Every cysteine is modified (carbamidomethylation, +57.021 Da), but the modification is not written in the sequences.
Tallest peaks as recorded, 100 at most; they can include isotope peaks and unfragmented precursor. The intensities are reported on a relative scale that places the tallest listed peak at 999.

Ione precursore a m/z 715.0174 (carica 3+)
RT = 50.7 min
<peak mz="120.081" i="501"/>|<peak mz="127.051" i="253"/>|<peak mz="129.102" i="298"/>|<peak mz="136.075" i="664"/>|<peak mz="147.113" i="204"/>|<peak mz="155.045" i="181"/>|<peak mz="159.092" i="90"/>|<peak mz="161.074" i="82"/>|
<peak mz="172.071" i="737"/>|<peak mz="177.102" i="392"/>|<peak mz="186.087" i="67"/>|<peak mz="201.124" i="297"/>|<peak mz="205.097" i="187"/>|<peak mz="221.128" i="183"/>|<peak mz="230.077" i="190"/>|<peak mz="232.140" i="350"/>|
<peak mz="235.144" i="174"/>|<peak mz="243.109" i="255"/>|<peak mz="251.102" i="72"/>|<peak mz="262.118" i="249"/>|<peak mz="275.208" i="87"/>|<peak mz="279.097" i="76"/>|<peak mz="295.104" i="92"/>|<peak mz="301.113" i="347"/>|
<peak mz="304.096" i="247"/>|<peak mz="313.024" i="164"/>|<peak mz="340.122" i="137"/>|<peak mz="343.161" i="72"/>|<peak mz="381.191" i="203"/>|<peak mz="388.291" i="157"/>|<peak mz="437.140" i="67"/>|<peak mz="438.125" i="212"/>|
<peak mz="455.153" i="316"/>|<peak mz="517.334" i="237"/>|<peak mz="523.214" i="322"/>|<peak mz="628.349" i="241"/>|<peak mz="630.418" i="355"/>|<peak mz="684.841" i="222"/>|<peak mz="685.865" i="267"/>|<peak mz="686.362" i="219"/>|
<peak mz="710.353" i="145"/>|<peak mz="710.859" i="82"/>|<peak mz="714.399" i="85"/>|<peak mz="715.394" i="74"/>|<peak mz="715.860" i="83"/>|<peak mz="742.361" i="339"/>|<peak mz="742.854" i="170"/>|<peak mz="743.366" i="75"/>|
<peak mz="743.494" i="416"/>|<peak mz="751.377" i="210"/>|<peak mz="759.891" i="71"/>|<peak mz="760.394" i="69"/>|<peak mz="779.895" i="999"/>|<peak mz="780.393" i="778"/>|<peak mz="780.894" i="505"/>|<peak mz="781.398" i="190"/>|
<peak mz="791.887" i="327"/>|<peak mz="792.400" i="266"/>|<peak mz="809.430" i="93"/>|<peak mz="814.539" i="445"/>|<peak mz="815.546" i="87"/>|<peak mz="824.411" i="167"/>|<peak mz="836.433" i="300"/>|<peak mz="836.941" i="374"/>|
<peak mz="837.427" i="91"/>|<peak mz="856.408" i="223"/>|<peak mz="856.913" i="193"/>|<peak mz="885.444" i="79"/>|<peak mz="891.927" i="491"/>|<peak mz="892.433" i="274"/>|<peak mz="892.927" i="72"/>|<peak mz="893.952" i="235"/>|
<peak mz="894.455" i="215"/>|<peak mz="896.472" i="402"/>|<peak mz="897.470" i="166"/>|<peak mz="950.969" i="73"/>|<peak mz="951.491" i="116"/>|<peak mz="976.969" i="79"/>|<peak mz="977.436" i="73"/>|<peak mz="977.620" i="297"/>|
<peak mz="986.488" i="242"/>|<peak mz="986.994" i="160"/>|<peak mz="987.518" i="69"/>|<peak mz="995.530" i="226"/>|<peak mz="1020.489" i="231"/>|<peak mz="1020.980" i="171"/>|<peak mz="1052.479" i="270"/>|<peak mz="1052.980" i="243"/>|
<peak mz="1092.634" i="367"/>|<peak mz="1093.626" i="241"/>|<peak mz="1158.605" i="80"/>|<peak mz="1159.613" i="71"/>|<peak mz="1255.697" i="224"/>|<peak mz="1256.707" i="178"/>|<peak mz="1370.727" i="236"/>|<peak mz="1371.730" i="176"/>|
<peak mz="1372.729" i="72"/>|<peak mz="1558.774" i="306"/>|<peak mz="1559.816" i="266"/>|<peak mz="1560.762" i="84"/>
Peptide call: GNANDIGMDYDYALLELKK
Match confidence: 99%
Formula: C94H147N23O32S; Monoisotopic mass: 2142.0303 Da; Taxon: Homo sapiens; Neutral mass: 2142.030 Da; Order taken from the database: G1-N2, D11-Y12
Identified fragments: {"129.102": "y1-H2O", "136.075": "Y immonium", "147.113": "y1", "155.045": "b2-NH3", "172.071": "b2", "186.087": "int NA", "230.077": "int ND", "243.109": "b3", "251.102": "int DY-CO", "275.208": "y2", "279.097": "int DY", "301.113": "int AND", "304.096": "int GMD", "340.122": "b4-NH3", "343.161": "int NDI", "388.291": "y3", "455.153": "b5-NH3", "517.334": "y4", "628.349": "y10++", "630.418": "y5", "685.865": "y11++", "686.362": "y11++ isotope", "743.494": "y6", "751.377": "y12++", "779.895": "y13++", "780.393": "y13++ isotope", "780.894": "y13++ 2nd isotope", "781.398": "y13++ 3rd isotope", "814.539": "y7", "815.546": "y7 isotope", "836.433": "y14++", "836.941": "y14++ isotope", "885.444": "y15-NH3++", "893.952": "y15++", "894.455": "y15++ isotope", "950.969": "y16++", "986.488": "y17++", "986.994": "y17++ isotope", "1092.634": "y9", "1255.697": "y10", "1256.707": "y10 isotope", "1370.727": "y11", "1371.730": "y11 isotope", "1372.729": "y11 2nd isotope", "1558.774": "y13"}

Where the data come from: Sample: Homo sapiens. Protease for the digest: trypsin. Tandem mass spectra were obtained by HCD.